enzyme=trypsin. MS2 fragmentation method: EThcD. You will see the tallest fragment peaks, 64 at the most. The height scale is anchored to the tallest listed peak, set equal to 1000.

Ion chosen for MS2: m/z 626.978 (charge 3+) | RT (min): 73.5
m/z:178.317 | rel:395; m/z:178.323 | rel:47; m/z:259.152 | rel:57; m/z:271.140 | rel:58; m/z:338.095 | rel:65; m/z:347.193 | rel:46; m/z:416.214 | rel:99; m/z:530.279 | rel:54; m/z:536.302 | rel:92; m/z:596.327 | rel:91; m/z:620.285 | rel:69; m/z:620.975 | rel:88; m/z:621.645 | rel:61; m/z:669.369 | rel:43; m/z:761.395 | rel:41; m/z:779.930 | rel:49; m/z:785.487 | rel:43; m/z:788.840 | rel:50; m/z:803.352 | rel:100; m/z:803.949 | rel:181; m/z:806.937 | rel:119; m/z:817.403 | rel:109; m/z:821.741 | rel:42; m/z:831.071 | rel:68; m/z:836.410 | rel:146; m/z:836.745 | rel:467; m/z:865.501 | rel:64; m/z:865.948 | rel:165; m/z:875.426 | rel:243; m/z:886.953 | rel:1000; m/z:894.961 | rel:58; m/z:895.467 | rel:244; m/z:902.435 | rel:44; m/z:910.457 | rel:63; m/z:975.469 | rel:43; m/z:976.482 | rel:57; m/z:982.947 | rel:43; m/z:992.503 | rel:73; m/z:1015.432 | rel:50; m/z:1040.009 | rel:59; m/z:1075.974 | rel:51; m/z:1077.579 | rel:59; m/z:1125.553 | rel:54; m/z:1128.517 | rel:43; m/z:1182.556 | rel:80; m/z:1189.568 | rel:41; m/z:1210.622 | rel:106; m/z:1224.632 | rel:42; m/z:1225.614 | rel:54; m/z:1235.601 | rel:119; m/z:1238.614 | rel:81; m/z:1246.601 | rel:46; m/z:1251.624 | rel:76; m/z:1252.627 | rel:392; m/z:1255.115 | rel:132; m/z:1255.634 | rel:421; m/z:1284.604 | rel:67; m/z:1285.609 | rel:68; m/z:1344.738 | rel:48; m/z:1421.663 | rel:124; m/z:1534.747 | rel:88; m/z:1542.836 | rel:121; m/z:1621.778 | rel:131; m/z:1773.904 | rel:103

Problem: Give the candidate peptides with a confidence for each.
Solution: C(cam)C(cam)TPIPGDPIVGHLSAGK, 0.99

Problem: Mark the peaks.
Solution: 259.152 z3, 338.095 c2, 347.193 z4+1, 596.327 z6, 620.975 parent-18^3, 669.369 y7, 779.930 y16^2, 803.352 c7, 865.501 z9, 875.426 c17^2, 1015.432 c9, 1077.579 z11, 1128.517 c10, 1284.604 c12, 1285.609 c12 13C, 1344.738 z14, 1421.663 c13, 1534.747 c14, 1542.836 z16, 1621.778 c15

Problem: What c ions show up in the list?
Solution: c2, c7, c9, c10, c12, c13, c14, c15 and c17.

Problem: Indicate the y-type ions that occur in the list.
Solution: y7 and y16.

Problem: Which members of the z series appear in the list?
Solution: z3, z6, z9, z11, z14 and z16.

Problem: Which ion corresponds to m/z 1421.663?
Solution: The ion c13 accounts for m/z 1421.663: the first 13 residues (CCTPIPGDPIVGH), charge 1+.